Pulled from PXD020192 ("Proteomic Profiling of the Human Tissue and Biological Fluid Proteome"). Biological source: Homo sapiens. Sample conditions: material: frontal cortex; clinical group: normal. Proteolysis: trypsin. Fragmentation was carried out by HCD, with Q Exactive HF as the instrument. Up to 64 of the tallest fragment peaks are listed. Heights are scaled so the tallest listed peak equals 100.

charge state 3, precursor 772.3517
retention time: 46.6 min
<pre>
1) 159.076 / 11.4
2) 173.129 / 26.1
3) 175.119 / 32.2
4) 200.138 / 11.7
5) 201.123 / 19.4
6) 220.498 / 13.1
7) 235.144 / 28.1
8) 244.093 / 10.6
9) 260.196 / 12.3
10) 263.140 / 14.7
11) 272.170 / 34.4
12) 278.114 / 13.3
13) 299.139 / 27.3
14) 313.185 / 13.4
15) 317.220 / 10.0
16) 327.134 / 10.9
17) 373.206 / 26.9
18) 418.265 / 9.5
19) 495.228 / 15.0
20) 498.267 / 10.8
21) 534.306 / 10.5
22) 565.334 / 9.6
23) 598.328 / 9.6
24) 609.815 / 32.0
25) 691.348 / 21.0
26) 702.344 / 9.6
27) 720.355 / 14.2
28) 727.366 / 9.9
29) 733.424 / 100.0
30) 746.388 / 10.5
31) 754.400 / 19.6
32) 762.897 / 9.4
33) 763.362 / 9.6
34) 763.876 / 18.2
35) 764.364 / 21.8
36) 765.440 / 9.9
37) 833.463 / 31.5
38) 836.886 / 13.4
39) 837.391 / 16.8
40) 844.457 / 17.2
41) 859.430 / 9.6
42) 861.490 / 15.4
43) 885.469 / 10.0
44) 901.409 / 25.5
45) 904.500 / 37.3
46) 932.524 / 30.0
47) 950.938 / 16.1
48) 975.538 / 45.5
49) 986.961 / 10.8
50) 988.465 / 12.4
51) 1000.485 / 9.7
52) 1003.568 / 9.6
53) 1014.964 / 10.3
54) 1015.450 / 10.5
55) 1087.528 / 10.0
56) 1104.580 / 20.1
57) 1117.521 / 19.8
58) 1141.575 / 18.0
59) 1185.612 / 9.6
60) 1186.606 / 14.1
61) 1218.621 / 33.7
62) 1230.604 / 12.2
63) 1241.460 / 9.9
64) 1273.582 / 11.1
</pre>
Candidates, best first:
  ASGDASYSAGDSGDAAAQPAFTGIK (good, 90%)
Elemental formula: C97H147N27O39 | Explained intensity: 23% | Cleavages seen: 10 of 24 | Protein: Band 4.1-like protein 3 (EPB41L3, Q9Y2J2) | Peptide ends: one end was not made by the enzyme
Assigned peaks:
b2: 159.076
y4-NH3++: 201.123
internal GDA: 244.093
y2: 260.196
y3: 317.220
y4: 418.265
y5: 565.334
y7: 733.424
y8-NH3: 844.457
y8: 861.490
y9: 932.524
y10: 1003.568
b14: 1241.460